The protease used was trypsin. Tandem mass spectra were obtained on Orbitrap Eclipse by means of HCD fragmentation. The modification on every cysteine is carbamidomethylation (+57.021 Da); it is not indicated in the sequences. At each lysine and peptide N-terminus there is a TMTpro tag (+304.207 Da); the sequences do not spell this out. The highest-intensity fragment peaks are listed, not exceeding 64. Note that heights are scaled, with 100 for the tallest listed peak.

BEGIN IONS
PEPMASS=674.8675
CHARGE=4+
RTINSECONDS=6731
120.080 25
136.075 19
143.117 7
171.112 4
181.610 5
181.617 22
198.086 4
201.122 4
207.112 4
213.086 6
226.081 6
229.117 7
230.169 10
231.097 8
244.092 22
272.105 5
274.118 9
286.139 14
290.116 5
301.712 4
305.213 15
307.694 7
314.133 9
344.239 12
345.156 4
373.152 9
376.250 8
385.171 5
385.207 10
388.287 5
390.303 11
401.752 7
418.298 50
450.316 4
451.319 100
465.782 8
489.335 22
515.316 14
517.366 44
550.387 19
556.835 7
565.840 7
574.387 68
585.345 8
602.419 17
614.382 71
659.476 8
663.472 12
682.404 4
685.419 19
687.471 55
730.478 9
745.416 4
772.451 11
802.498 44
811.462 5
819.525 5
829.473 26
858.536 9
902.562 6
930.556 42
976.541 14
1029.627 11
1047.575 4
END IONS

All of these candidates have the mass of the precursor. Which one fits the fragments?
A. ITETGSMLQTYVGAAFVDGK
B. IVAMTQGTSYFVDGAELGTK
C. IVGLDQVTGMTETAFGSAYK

Choose C, IVGLDQVTGMTETAFGSAYK. Matched b and y ions per candidate: 2 for A, 3 for B and 15 for C.

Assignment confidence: almost certain
Marked peaks:
mz,ion
120.08,imm(F)
136.08,imm(Y)
143.12,int GL-CO
171.11,int GL
201.12,int VT
213.09,int TE-H2O
229.12,int LD
231.10,int TE
244.09,int DQ
272.11,int TGM-H2O
286.14,int GLD
290.12,int TGM
305.21,whole tag
307.69,y2++
385.21,int VGLD
390.30,a1
418.30,b1
451.32,y1
517.37,b2
574.39,b3
614.38,y2
659.48,a4
685.42,y3
687.47,b4
772.45,y4
802.50,b5
811.46,y5-H2O
829.47,y5
902.56,a6
930.56,b6
976.54,y6
1029.63,b7
1047.58,y7